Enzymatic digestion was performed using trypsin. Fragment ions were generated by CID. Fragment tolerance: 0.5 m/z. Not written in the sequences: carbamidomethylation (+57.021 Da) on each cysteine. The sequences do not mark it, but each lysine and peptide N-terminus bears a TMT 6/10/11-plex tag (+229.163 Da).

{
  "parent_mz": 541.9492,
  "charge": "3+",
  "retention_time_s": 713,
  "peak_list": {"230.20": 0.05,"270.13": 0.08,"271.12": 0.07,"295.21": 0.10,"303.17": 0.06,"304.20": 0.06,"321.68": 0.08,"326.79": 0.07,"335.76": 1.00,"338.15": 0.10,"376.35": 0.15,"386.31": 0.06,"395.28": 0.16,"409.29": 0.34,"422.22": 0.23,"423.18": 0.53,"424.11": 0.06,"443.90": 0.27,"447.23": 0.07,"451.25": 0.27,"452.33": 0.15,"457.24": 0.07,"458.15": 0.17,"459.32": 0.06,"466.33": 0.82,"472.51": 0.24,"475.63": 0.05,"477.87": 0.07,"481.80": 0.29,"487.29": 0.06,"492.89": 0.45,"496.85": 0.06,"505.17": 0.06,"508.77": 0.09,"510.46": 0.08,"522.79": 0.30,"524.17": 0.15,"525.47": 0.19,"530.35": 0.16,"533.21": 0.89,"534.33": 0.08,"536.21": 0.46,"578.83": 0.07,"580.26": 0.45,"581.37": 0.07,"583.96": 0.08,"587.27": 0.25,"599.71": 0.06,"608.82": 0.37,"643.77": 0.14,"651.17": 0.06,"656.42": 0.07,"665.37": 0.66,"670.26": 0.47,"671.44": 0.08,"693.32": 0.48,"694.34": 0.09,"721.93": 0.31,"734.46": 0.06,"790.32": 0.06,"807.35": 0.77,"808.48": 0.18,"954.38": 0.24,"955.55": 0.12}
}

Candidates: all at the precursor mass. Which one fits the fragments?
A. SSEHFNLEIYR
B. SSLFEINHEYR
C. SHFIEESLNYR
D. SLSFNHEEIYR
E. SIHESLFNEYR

The peptide is SSEHFNLEIYR (A). Matches among the b and y ions: 15 for A, 3 for B, 7 for C, 8 for D and 5 for E.

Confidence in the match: 99%
Fragment assignments: 338.15 y2 | 451.25 y3 | 580.26 y4 | 693.32 y5 | 807.35 y6 | 954.38 y7 | 477.87 y7 2+ | 533.21 b3 | 670.26 b4 | 335.76 b4 2+ | 409.29 b5 2+ | 466.33 b6 2+ | 522.79 b7 2+ | 587.27 b8 2+ | 643.77 b9 2+ | 790.32 y6-NH3 | 395.28 y6-H2O 2+ | 457.24 b6-H2O 2+ | 505.17 a3 | 536.21 parent-H2O 3+ | 534.33 b3 13C | 581.37 y4 13C | 671.44 b4 13C | 694.34 y5 13C | 808.48 y6 13C | 955.55 y7 13C